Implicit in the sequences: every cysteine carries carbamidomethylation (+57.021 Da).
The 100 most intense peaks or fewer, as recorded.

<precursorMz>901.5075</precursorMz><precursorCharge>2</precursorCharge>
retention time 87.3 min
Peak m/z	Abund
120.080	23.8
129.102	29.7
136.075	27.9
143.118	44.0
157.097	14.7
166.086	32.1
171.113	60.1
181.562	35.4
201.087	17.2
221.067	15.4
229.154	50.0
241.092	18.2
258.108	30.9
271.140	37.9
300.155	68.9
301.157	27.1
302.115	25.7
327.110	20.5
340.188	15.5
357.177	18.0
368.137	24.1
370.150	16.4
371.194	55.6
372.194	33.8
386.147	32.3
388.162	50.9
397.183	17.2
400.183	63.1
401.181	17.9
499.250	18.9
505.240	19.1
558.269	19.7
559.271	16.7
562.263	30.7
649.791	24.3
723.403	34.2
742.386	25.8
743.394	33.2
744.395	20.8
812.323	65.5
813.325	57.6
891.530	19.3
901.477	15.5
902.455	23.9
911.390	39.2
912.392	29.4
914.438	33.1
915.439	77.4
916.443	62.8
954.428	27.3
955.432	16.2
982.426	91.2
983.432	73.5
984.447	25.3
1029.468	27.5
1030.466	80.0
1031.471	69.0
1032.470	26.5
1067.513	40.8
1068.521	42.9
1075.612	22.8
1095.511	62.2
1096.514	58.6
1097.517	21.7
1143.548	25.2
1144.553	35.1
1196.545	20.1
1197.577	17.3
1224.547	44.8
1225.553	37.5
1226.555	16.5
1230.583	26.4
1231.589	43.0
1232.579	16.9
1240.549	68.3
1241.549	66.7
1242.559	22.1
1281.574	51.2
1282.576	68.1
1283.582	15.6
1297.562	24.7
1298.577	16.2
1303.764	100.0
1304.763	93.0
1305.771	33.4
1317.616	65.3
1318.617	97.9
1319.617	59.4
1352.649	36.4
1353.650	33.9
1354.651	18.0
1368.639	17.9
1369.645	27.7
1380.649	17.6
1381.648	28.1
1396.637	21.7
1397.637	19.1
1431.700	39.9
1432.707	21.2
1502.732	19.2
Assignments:
229.15,y2+
723.40,y7+
1303.76,y12+
271.14,b3+
400.18,b4+
499.25,b5+
1075.61,y10-H2O+
1304.76,y12+ M+1
1305.77,y12+ M+2
Top hit: AAQEVPIEIKPVNPSPL, probability 0.90
Explained intensity: 12%; Bonds covered: 5 of 16; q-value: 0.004; From protein: Acyl-coenzyme A thioesterase 8 (ACOT8, O14734); Location: 179-195; Measured neutral mass: 1801.000 Da; Specificity: one end was not made by the enzyme

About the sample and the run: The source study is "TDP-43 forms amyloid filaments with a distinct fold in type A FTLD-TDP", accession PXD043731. The sample was prepared from Homo sapiens. The digestion used chymotrypsin. Fragmentation: HCD; instrument: Orbitrap Eclipse.